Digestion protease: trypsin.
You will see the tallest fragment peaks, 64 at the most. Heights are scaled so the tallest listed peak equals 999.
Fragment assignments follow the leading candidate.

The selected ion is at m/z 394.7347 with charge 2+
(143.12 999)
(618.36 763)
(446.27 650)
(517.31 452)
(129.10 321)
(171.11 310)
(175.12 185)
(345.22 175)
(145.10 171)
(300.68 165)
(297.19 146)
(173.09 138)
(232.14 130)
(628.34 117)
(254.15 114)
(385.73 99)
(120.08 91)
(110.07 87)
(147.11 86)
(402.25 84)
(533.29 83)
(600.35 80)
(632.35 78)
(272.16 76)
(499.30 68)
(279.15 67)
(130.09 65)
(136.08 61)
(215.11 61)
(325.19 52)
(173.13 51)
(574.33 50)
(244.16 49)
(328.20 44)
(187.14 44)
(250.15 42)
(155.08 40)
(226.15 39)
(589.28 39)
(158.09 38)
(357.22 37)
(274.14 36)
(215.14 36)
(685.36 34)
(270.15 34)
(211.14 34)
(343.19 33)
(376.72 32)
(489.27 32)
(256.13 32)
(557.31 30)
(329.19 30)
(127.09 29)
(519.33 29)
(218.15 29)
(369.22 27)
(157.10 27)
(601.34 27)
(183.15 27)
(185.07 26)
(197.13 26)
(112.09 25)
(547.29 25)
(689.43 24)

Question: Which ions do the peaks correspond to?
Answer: 175.12 is y1; 232.14 is y2; 345.22 is y3; 446.27 is y4; 517.31 is y5; 618.36 is y6; 171.11 is b2; 272.16 is b3; 158.09 is y1-NH3; 215.11 is y2-NH3; 328.20 is y3-NH3; 499.30 is y5-H2O; 250.15 is y5-H2O 2+; 600.35 is y6-H2O; 300.68 is y6-H2O 2+; 357.22 is y7-H2O 2+; 254.15 is b3-H2O; 325.19 is b4-H2O; 143.12 is a2; 244.16 is a3; 385.73 is precursor-H2O 2+; 145.10 is int. TA-CO; 155.08 is int. TA-H2O; 173.09 is int. TA; 187.14 is int. LT-CO; 197.13 is int. LT-H2O; 215.14 is int. LT; 256.13 is int. TAT-H2O; 274.14 is int. TAT; 112.09 is immonium R-NH3

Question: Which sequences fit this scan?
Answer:
  GLTATLGR 99%